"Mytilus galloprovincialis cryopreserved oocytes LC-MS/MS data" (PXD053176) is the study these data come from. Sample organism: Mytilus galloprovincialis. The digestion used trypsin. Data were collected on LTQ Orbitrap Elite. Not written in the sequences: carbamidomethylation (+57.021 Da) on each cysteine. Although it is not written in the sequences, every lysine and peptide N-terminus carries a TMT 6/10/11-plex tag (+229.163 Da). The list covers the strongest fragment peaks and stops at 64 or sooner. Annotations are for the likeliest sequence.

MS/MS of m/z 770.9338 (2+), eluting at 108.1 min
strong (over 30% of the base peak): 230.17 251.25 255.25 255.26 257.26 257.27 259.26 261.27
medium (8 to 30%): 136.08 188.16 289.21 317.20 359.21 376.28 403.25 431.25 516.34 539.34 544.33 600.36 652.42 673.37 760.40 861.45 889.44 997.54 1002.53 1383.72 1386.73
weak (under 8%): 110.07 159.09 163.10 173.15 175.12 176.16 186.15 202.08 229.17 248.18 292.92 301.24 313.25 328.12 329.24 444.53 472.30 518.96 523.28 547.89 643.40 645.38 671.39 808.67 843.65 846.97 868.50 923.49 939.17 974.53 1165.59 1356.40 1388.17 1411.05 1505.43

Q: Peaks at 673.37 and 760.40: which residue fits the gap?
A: The peaks are 87.03 apart, matching serine (S) with residue mass 87.03.

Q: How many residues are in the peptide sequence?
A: It has 9 residues.

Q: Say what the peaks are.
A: 376.28 (y1+ +K), 539.34 (y2+ +Y), 652.42 (y3+ +L), 868.50 (y5+ +SE), 997.54 (y6+ +E), 317.20 (b1+ +S), 431.25 (b2+ +N), 544.33 (b3+ +L), 673.37 (b4+ +E), 760.40 (b5+ +S), 889.44 (b6+ +E), 1002.53 (b7+ +L), 1165.59 (b8+ +Y), 289.21 (a1+), 403.25 (a2+), 516.34 (a3+), 645.38 (a4+), 861.45 (a6+), 974.53 (a7+), 136.08 (imm Y), 230.17 (tag ion)

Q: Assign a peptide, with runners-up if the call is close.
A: SNLESELYK
How sure: 99%
Other contenders: n/a

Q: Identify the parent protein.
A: Uncharacterized protein (MGAL_10B003297, A0A8B6GSW2), residues 2059 to 2067.